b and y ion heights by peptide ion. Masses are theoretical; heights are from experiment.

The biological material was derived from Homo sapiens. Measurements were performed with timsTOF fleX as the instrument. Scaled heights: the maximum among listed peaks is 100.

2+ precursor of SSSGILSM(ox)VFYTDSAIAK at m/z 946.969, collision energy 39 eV
(604.33 33) y6, (632.32 100) b7, (705.38 47) y7, (878.43 65) b9, (1015.51 67) y9
(1025.50 57) b10, (1114.58 28) y10, (1261.61 28) y11, (1348.65 43) y12

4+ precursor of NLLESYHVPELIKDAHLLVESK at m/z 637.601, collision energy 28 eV
(448.76 39) y8 2+, (462.26 10) y4, (626.87 52) y11 2+, (688.42 57) y6, (796.46 100) y14 2+
(825.48 33) y7, (826.44 23) b14 2+, (857.42 48) b7, (896.52 27) y8, (914.52 64) y16 2+
(956.48 31) b8

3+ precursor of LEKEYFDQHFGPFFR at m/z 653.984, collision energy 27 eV
(371.23 33) b3, (500.27 38) b4, (518.26 63) y8 2+, (575.78 50) y9 2+, (595.78 54) b9 2+
(623.33 24) y5, (649.31 46) y10 2+, (663.33 13) b5, (669.31 37) b10 2+, (697.82 76) b11 2+
(730.84 39) y11 2+, (770.40 22) y6, (795.36 100) y12 2+, (810.40 40) b6, (859.41 34) y13 2+
(893.42 33) b14 2+, (907.46 39) y7, (925.43 30) b7, (1035.52 36) y8, (1053.49 25) b8

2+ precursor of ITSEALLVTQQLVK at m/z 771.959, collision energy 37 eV
(359.27 27) y3, (431.21 27) b4, (487.32 31) y4, (502.25 31) b5, (615.33 30) b6
(615.38 32) y5, (716.43 100) y6, (728.42 29) b7, (815.50 33) y7, (827.49 21) b8
(928.53 3) b9, (928.58 42) y8, (1041.67 21) y9, (1056.59 3) b10, (1112.70 8) y10
(1241.75 12) y11, (1297.74 19) b12, (1328.78 19) y12, (1396.80 19) b13, (1429.83 24) y13

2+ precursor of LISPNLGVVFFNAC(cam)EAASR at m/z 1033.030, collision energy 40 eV
(533.27 67) y5, (638.39 48) b6, (764.34 16) y7, (794.48 50) b8, (893.55 36) b9
(1025.45 100) y9, (1271.58 79) y11, (1301.73 31) b12, (1540.76 16) y14

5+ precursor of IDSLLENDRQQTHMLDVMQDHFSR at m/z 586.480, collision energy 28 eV
(409.22 85) y3, (661.31 33) y5, (758.35 61) y12 2+, (808.87 100) y13 2+, (900.43 51) b8
(920.40 64) y7

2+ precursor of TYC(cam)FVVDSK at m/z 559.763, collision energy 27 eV
(265.12 42) b2, (425.15 42) b3, (448.24 29) y4, (547.31 24) y5, (572.22 23) b4
(671.29 26) b5, (694.38 51) y6, (854.41 100) y7, (1017.47 5) y8

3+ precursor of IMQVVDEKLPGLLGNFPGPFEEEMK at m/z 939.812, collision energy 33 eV
(472.26 50) b4, (532.24 81) y9 2+, (536.24 63) y4, (571.33 31) b5, (605.78 74) y10 2+
(662.37 52) b12 2+, (718.91 59) b13 2+, (747.42 100) b14 2+, (747.85 98) y13 2+, (877.98 44) b16 2+
(881.43 66) y16 2+, (937.97 80) y17 2+, (943.49 34) b8, (1056.58 52) b9, (1063.48 24) y9
(1124.05 70) y20 2+, (1381.61 24) y12

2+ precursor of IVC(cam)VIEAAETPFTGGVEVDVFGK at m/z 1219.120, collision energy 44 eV
(373.19 25) b3, (472.26 27) b4, (565.30 78) y5, (585.34 73) b5, (664.37 100) y6
(714.39 48) b6, (785.42 84) b7, (793.41 64) y7, (856.46 48) b8, (949.50 45) y9
(985.50 26) b9, (1006.52 57) y10, (1086.55 62) b10, (1183.60 12) b11, (1351.69 68) y13
(1431.72 38) b13, (1452.74 77) y14, (1488.74 44) b14, (1581.78 62) y15, (1652.82 12) y16

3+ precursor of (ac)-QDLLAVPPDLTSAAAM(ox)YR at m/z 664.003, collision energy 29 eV
(557.76 96) y10 2+, (583.31 88) b5, (606.29 70) y11 2+, (704.35 100) y13 2+, (876.48 51) b8
(910.47 45) y17 2+, (991.51 55) b9, (999.49 61) y9, (1114.52 28) y10

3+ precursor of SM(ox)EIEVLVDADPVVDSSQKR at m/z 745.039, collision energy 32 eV
(235.07 52) b2, (364.12 40) b3, (477.20 46) b4, (508.28 28) y9 2+, (605.34 38) y5
(606.24 37) b5, (658.83 71) y12 2+, (705.31 25) b6, (708.36 65) y13 2+, (720.36 78) y6
(764.90 46) y14 2+, (814.44 56) y15 2+, (818.40 68) b7, (819.43 9) y7, (878.96 75) y16 2+
(917.46 27) b8, (935.50 100) y17 2+, (1000.02 60) y18 2+, (1015.55 58) y9, (1103.53 45) b10
(1316.64 19) y12

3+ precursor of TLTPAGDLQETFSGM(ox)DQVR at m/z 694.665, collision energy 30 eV
(274.19 96) y2, (316.19 30) b3, (402.25 9) y3, (413.24 17) b4, (478.22 64) y8 2+
(517.27 59) y4, (541.30 37) b6, (656.33 54) b7, (664.31 21) y5, (721.33 100) y6
(769.41 44) b8, (808.36 40) y7, (883.90 75) y16 2+, (897.47 28) b9, (934.43 44) y17 2+
(955.43 43) y8, (1026.51 10) b10, (1056.48 24) y9, (1127.56 9) b11, (1185.52 20) y10